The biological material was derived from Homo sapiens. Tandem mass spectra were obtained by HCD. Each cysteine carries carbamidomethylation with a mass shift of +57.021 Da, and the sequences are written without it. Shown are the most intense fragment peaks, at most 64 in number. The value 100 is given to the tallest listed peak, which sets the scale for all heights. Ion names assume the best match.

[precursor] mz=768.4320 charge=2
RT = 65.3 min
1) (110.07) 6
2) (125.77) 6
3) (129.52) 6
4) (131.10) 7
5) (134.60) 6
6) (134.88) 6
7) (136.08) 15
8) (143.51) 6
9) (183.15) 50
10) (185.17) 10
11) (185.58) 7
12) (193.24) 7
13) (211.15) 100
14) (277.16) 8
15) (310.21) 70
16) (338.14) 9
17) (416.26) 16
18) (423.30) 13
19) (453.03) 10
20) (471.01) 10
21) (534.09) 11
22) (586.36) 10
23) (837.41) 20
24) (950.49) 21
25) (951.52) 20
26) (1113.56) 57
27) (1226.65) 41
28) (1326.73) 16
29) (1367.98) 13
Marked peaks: y4 (416.26), y7 (837.41), y8 (950.49), y9 (1113.56), y10 (1226.65), b2 (211.15), b3 (310.21), b4 (423.30), b5 (586.36), a2 (183.15), immonium Y (136.08)
Proposed peptide: PLVIYLYEEGLAR
Est. probability: 99%
Modifications: none | Chemical formula: C73H114N16O20 | Precursor mass error: +6.5 ppm | Explained intensity: 71% | Protein match: Tubulin polyglutamylase TTLL5 (TTLL5, Q6EMB2) | Location: 235-247 | Taxon: Homo sapiens | Order not fixed by the main ion series: P1-L2, Y7-E9, G10-R13